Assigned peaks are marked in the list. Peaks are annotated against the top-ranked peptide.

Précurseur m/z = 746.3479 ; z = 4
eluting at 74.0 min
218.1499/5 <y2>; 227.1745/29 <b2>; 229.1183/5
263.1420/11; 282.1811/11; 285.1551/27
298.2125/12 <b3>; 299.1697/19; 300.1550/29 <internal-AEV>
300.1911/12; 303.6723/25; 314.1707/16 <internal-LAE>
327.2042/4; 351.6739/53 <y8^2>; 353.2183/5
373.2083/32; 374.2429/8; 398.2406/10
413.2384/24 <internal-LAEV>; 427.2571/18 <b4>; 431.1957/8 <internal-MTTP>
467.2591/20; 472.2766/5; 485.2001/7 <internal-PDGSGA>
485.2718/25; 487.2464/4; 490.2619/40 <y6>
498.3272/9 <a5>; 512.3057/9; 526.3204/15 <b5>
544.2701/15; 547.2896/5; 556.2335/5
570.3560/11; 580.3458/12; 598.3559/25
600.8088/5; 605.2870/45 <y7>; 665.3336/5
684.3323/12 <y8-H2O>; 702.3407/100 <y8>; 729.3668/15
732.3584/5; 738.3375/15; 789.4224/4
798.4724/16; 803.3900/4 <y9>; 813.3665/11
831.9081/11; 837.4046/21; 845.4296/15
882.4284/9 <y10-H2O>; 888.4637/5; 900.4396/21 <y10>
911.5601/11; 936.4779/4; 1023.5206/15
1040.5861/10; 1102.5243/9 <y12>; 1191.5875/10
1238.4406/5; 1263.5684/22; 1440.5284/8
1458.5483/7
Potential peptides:
1. ILAEVVGYGSNC[Carbamidomethyl]DAYHMTTPTPDGSGAAK: highly likely
Formula: C127H196N34O45S2 | Theoretical neutral mass: 2981.3535 Da | Error: +3.0 ppm | Share of listed intensity explained: 47% | Species: Streptococcus mutans

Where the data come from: Taxon: Streptococcus mutans serotype C. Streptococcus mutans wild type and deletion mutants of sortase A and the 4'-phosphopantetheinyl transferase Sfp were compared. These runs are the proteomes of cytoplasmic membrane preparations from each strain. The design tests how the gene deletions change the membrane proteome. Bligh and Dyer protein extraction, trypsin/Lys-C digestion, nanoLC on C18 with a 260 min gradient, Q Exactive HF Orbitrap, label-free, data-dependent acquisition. The digest was prepared with trypsin. Spectra from Q Exactive HF.